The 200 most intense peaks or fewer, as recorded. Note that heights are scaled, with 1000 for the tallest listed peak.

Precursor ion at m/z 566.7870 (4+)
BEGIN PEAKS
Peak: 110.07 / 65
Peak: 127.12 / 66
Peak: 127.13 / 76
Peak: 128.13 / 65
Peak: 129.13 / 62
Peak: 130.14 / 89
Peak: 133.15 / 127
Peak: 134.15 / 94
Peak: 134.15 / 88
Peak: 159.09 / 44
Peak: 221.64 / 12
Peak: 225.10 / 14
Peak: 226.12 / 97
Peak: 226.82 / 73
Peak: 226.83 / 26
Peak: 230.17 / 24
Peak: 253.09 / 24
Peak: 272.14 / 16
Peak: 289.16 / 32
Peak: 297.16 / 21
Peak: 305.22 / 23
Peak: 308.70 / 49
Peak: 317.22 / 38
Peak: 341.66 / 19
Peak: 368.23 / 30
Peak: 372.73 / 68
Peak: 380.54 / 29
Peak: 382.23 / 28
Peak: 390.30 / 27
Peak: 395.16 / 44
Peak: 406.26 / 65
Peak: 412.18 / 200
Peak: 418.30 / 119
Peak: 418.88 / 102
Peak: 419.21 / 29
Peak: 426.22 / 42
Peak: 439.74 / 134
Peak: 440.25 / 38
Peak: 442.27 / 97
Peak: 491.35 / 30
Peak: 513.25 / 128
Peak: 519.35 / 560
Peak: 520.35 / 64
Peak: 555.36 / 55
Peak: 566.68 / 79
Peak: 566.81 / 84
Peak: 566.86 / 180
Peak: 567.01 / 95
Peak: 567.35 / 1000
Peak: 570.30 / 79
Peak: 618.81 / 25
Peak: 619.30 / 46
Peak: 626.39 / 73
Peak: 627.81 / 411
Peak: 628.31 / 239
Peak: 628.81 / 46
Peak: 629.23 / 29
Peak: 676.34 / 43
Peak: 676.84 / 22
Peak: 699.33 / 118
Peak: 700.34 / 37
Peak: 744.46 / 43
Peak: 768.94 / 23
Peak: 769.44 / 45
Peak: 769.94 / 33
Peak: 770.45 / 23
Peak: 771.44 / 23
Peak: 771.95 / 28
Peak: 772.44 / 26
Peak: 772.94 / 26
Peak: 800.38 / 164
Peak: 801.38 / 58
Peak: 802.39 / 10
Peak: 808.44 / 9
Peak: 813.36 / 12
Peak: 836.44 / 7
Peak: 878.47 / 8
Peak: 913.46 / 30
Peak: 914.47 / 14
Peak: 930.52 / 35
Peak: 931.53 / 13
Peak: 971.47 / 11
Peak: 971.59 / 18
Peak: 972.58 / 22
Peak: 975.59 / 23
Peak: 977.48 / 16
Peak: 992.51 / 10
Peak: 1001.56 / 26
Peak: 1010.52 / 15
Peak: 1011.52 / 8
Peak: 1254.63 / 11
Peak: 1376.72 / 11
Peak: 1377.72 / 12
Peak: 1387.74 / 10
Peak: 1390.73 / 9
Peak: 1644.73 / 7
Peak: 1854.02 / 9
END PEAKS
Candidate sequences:
- [TMTpro]-HIAHDFNDPLTWSHNR: secure, 99%
Mods: a TMTpro tag on the N-terminus; Chemical formula: C95[13C]7H147N29[15N]2O28; Precursor mass error: -0.8 ppm; Precursor neutral mass: 2263.119 Da; Order not shown by the fragments: F6-N7, N15-R16
Fragment matches: 289.16 is y2, 426.22 is y3, 513.25 is y4, 699.33 is y5, 800.38 is y6, 913.46 is y7, 1010.52 is y8, 442.27 is b1, 221.64 is b1++, 555.36 is b2, 626.39 is b3, 382.23 is b4++, 878.47 is b5, 439.74 is b5++, 570.30 is b7++, 380.54 is b7+++, 1254.63 is b8, 627.81 is b8++, 418.88 is b8+++, 676.34 is b9++, 272.14 is y2-NH3, 341.66 is y5-NH3++, 992.51 is y8-H2O, 618.81 is b8-H2O++, 619.30 is b8-NH3++, 225.10 is internal-SH, 253.09 is internal-HD, 110.07 is immonium H, 159.09 is immonium W, 305.22 is intact tag, 127.12 is reporter ion, 127.13 is reporter ion, 128.13 is reporter ion, 129.13 is reporter ion, 130.14 is reporter ion, 133.15 is reporter ion, 134.15 is reporter ion, 134.15 is reporter ion, 419.21 is b8+++ iso1, 440.25 is b5++ iso1, 628.31 is b8++ iso1, 628.81 is b8++ iso2, 676.84 is b9++ iso1, 700.34 is y5 iso1, 801.38 is y6 iso1, 802.39 is y6 iso2, 914.47 is y7 iso1

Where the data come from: Cleavage enzyme: trypsin. The mass spectrometer used for acquisition was Orbitrap Fusion Lumos.